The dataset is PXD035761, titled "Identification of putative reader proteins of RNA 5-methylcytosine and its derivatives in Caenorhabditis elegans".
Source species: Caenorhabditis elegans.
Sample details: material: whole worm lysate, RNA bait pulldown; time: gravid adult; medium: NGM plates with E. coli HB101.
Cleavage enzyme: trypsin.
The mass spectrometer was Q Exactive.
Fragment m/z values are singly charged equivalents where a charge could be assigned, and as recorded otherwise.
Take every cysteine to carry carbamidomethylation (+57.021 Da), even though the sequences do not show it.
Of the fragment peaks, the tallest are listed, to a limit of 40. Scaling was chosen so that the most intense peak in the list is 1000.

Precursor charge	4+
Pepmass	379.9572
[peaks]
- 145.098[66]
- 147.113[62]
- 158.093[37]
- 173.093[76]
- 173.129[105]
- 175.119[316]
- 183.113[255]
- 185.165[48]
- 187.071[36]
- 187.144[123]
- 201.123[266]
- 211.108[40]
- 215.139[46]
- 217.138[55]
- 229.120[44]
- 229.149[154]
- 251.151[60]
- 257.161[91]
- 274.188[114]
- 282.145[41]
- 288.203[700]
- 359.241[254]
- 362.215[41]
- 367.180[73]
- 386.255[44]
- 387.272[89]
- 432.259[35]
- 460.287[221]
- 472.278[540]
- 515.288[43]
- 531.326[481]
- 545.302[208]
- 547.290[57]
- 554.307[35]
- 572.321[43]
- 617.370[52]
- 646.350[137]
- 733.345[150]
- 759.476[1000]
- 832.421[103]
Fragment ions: 147.113 [y1], 367.180 [y6^2+], 432.259 [y3], 547.290 [y4], 554.307 [b6-18], 572.321 [b6], 733.345 [y6], 832.421 [y7]
ID: AGRSISLVGEDERK [90%]
Formula: C62H109N21O23
Theoretical neutral mass: 1515.8005 Da
Precursor error: -0.5 ppm
Explained intensity: 9%
Cleavages seen: 6 of 13
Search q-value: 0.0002
Protein match: RNA helicase (ddx-27, Q95XM9)
Residues: 490-503